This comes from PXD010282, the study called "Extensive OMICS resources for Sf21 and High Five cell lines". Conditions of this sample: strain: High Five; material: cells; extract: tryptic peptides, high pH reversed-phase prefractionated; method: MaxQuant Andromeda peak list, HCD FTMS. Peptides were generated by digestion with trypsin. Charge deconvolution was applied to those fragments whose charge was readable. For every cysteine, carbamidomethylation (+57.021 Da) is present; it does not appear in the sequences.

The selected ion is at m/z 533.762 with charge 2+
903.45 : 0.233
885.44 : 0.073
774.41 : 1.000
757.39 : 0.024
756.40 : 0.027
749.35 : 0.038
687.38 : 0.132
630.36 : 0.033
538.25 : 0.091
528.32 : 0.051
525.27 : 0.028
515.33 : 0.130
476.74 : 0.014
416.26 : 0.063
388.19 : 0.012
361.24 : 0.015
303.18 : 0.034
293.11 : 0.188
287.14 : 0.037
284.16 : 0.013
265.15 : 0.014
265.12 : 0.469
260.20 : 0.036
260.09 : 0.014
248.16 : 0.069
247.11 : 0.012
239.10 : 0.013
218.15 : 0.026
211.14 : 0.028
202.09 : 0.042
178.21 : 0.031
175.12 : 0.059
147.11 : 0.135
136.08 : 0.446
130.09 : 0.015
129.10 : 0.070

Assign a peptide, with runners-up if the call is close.
YESGDVLQR [0.99]

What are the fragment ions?
y1 +R: 175.12
y2 +Q: 303.18
y3 +L: 416.26
y4 +V: 515.33
y5 +D: 630.36
y6 +G: 687.38
y7 +S: 774.41
y8 +E: 903.45
b2 +YE: 293.11
y7-H2O: 756.40
y7-NH3: 757.39
y8-H2O: 885.44
a2: 265.12
internal SGD: 260.09
Y immonium: 136.08

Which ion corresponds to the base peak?
At m/z 774.41: y7, corresponding to the last 7 residues (SGDVLQR), charge 1+.

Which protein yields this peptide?
Single-stranded DNA-binding protein, mitochondrial (LOC113508427, A0A7E5X262, Trichoplusia ni), residues 72 to 80.